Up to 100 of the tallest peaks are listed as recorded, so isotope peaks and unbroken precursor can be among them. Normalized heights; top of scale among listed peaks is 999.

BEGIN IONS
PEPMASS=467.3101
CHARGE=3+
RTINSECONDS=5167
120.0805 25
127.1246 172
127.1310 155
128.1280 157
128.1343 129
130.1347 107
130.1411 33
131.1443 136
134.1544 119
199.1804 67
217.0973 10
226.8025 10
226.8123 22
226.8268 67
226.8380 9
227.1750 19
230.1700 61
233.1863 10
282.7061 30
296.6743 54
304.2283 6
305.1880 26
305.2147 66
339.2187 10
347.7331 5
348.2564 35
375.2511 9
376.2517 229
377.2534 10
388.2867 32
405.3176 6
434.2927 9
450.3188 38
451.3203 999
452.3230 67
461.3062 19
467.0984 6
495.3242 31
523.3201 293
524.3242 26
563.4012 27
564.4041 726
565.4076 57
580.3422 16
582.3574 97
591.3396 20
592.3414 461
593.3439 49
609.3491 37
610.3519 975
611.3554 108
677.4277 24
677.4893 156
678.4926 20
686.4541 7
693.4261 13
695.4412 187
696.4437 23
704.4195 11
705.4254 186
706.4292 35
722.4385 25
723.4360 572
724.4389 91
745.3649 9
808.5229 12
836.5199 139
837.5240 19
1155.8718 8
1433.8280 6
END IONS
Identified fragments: imm F (120.0805), reporter ion (127.1246), reporter ion (127.1310), reporter ion (128.1280), reporter ion (128.1343), reporter ion (130.1347), reporter ion (130.1411), reporter ion (131.1443), reporter ion (134.1544), internal-IL-CO (199.1804), internal-IL (227.1750), y2 2+ (282.7061), whole tag (305.2147), a1 (348.2564), b1 (376.2517), b1 isotope (377.2534), y1-NH3 (434.2927), y1 (451.3203), y1 isotope (452.3230), prec-H2O 3+ (461.3062), a2 (495.3242), b2 (523.3201), b2 isotope (524.3242), y2 (564.4041), y2 isotope (565.4076), a3 (582.3574), b3-H2O (592.3414), b3-H2O isotope (593.3439), b3 (610.3519), b3 isotope (611.3554), y3 (677.4893), y3 isotope (678.4926), a4 (695.4412), a4 isotope (696.4437), b4-H2O (705.4254), b4-H2O isotope (706.4292), b4 (723.4360), b4 isotope (724.4389), a5 (808.5229), b5 (836.5199), b5 isotope (837.5240)
Peptide candidates:
#1 (+304.21)-AFSILLK(+304.21) (98%)
Share of listed intensity explained: 92%
Bond coverage: 6 of 6
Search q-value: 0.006
Measured neutral mass: 1398.908 Da

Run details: The peptides come from proteins digested with trypsin. Spectrometer: Orbitrap Fusion Lumos.